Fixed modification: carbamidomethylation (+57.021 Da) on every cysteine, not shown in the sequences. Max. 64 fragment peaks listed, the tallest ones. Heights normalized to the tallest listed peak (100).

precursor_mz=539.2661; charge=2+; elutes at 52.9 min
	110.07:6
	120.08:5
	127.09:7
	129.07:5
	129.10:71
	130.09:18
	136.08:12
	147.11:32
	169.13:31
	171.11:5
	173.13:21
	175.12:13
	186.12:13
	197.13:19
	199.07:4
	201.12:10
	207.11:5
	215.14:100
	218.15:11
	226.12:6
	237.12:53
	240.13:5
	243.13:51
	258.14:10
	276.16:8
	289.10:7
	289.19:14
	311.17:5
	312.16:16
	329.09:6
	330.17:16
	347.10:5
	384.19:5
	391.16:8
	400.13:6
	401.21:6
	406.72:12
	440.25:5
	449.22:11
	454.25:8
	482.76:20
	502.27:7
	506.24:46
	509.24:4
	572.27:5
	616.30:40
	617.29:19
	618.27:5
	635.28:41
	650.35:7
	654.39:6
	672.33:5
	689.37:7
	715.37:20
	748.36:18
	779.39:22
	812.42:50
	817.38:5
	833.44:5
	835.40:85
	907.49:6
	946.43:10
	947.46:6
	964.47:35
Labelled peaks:
  147.11 y1 +K
  218.15 y2 +A
  289.19 y3 +A
  449.22 y4 +C
  506.24 y5 +G
  635.28 y6 +E
  748.36 y7 +L
  835.40 y8 +S
  243.13 b2 +LE
  330.17 b3 +S
  129.10 y1-H2O
  130.09 y1-NH3
  201.12 y2-NH3
  817.38 y8-H2O
  946.43 y9-H2O
  312.16 b3-H2O
  215.14 a2
  289.10 GCA internal
  329.09 EGC-H2O internal
  347.10 EGC internal
Best hit: LESLEGCAAK
Confidence: high
Also possible: n/a
PTMs: only the fixed ones
Elemental formula: C44H76N12O17S
Precursor error: +0.4 ppm
Bonds covered: 8 of 9
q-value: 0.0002
From protein: Serine/threonine-protein phosphatase 4 regulatory subunit 1 (Ppp4r1, Q8K2V1)

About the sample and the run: Derived from Mus musculus. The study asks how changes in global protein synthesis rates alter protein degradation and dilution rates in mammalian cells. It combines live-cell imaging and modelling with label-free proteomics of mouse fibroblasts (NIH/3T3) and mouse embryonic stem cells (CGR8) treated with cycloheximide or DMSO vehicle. Enzyme: trypsin. Tandem mass spectra were obtained on Orbitrap Exploris 480 by means of HCD fragmentation.